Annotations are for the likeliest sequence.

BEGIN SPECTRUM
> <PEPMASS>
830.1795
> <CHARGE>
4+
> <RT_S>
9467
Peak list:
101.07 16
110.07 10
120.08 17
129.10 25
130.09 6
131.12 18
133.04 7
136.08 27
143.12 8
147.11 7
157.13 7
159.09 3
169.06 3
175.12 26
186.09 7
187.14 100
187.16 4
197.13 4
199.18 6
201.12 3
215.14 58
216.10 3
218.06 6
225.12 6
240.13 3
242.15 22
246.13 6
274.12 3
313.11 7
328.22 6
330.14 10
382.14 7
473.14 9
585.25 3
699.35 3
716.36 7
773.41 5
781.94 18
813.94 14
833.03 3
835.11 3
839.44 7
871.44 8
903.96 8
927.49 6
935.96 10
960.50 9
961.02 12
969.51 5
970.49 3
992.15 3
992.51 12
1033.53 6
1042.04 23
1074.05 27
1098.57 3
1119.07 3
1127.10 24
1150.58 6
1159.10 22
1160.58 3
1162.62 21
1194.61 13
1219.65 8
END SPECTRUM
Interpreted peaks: [(175.12, "y1"), (699.35, "y11(2+)"), (813.94, "y13(2+)"), (871.44, "y14(2+)"), (935.96, "y15(2+)"), (992.51, "y16(2+)"), (1074.05, "y17(2+)"), (716.36, "y17(3+)"), (1159.10, "y19(2+)"), (1194.61, "y20(2+)"), (215.14, "b2"), (328.22, "b3"), (781.94, "y13-CH4SO(2+)"), (839.44, "y14-CH4SO(2+)"), (903.96, "y15-CH4SO(2+)"), (1042.04, "y17-CH4SO(2+)"), (1127.10, "y19-CH4SO(2+)"), (1150.58, "y19-NH3(2+)"), (1162.62, "y20-CH4SO(2+)"), (197.13, "b2-H2O"), (187.14, "a2"), (186.09, "int QG"), (201.12, "int SI"), (218.06, "int GC(cam)"), (242.15, "int LQ"), (246.13, "int C(cam)L-CO"), (274.12, "int C(cam)L"), (330.14, "int QGSG"), (101.07, "Imm-Q"), (133.04, "Imm-C(cam)"), (136.08, "Imm-Y")]
Match: TLLQGSGC(cam)LAGIYLEDTKEKVSIYEAM(ox)RR
Assignment confidence: 0.90
Monoisotopic mass: 3316.6795 Da | Mass error: +2.8 ppm | Intensity explained: 70% | Backbone bonds with an ion: 11 of 28 | Order not shown by the fragments: T1-L2, Q4-L9, G11-I12, T17-K18, E19-R28

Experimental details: The sample was prepared from Homo sapiens. The protein sample was treated with trypsin for digestion. Fragmentation used: HCD.